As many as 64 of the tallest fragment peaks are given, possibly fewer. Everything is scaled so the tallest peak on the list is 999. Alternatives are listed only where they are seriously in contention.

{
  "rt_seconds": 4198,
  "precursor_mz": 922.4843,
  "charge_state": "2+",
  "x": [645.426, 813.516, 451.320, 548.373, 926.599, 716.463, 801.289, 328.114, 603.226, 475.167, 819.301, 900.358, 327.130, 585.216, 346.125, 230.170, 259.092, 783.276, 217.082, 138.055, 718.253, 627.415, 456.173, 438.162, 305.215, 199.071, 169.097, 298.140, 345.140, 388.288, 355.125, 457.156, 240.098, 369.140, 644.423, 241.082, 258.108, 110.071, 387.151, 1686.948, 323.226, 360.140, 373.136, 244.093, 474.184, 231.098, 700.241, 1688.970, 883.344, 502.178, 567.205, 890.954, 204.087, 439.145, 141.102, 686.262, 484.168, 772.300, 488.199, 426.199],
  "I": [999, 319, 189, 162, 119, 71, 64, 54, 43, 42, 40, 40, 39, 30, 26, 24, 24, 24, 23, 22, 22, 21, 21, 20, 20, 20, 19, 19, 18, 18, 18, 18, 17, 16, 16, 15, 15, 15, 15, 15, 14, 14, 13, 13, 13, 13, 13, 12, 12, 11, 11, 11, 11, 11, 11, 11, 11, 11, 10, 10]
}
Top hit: DTEEQDTVLPAPPK[TMTpro]
Reliability: 99%
Modified residues: a TMTpro tag on K14
Formula: C74[13C]7H131N17[15N]2O29
Calculated monoisotopic mass: 1842.9536 Da
Precursor mass error: +0.3 ppm
Matched intensity: 89%
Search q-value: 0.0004
Protein: Centriole, cilia and spindle-associated protein (Ccsap, A0ABK0LGN9)
Measured neutral mass: 1842.954 Da
Residues whose order the peaks leave open: D1-T2
Assignments: int(PA-CO) (141.10) | int(PA) (169.10) | b2-H2O (199.07) | b2 (217.08) | int(TE) (231.10) | int(EQ-H2O) (240.10) | int(EE-H2O) (241.08) | int(QD) (244.09) | int(EQ) (258.11) | int(EE) (259.09) | tag ion (305.22) | int(QDT-H2O) (327.13) | b3-H2O (328.11) | int(QDT) (345.14) | b3 (346.13) | int(EQD-H2O) (355.13) | int(TEE) (360.14) | int(EEQ-H2O) (369.14) | int(EQD) (373.14) | int(EEQ) (387.15) | y1 (451.32) | b4-H2O (457.16) | int(EQDT) (474.18) | b4 (475.17) | int(TEEQ) (488.20) | int(EEQD) (502.18) | y2 (548.37) | b5-H2O (585.22) | b5 (603.23) | y3-H2O (627.42) | y3 (645.43) | b6-H2O (700.24) | y4 (716.46) | b6 (718.25) | b7-H2O (801.29) | y5 (813.52) | b7 (819.30) | b8-H2O (900.36) | y6 (926.60)

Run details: The sample is from Rattus norvegicus. Protease: trypsin. The measurements were made on Q Exactive HF.